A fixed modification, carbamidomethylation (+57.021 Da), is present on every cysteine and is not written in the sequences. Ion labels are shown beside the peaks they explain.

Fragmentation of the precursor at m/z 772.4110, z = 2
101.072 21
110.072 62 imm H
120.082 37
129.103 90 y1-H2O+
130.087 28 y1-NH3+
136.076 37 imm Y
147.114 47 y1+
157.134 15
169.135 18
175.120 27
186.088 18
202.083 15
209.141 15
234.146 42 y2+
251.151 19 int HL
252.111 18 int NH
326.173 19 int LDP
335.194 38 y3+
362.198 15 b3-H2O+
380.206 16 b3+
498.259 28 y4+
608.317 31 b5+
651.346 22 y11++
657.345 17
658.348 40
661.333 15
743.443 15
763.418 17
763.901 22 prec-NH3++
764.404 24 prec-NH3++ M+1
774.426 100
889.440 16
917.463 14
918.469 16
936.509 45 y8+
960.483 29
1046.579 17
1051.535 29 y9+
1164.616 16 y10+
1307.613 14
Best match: KNHLDPDILYTSK (99%)
Formula: C69H110N18O22 | Precursor mass error: +2.1 ppm | Explained intensity: 58% | Cleavages seen: 8 of 12 | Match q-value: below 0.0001 | From protein: Phosphoglycerate mutase (GPM2, Q59VM6) | Location: 47-59 | Order not shown by the fragments: K1-N2, P6-L9

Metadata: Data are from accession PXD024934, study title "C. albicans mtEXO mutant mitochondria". The sample derives from Candida albicans. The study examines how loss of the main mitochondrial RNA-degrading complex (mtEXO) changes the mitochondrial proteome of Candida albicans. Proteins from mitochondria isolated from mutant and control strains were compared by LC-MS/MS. Conditions of this sample: material: isolated mitochondria; extract: FASP trypsin digest. Enzymatic digestion was performed using trypsin. For these measurements the instrument was LTQ Orbitrap Elite and fragmentation was done by HCD.